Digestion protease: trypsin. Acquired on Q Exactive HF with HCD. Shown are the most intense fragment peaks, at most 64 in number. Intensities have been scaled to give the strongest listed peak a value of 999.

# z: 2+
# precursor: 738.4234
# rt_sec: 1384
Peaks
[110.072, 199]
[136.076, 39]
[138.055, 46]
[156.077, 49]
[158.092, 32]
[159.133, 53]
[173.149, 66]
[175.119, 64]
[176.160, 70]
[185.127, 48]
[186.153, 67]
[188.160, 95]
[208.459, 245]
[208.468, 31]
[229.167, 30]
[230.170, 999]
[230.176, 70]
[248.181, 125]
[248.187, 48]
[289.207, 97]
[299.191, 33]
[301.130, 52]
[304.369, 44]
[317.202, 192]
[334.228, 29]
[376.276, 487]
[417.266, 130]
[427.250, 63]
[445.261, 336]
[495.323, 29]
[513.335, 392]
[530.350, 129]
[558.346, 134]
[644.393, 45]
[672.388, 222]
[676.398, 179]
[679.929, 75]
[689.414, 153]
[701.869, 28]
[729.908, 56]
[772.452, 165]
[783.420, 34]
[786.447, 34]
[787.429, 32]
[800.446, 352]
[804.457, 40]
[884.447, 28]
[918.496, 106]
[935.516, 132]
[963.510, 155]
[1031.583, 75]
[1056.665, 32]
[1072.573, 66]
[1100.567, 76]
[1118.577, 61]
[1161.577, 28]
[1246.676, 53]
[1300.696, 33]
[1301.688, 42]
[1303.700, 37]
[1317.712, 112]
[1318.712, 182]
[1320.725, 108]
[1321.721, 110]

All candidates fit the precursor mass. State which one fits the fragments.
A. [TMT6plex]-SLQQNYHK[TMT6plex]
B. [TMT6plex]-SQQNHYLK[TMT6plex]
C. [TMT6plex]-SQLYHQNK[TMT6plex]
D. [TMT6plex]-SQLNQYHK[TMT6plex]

Candidate D. The matched b and y ions number 9 for A, 5 for B, 7 for C and 13 for D.

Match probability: 99%
Fragment matches:
- Imm-H, 110.07
- Imm-Y, 136.08
- intact tag, 230.17
- a1, 289.21
- int YH, 301.13
- b1, 317.20
- y1, 376.28
- a2, 417.27
- b2-H2O, 427.25
- b2, 445.26
- y2-H2O, 495.32
- y2, 513.34
- a3, 530.35
- b3, 558.35
- a4, 644.39
- b4, 672.39
- y3, 676.40
- parent-NH3 2+, 729.91
- a5, 772.45
- b5-NH3, 783.42
- y4-H2O, 786.45
- y4-NH3, 787.43
- b5, 800.45
- y4, 804.46
- y5, 918.50
- a6, 935.52
- b6, 963.51
- y6, 1031.58
- a7, 1072.57
- b7, 1100.57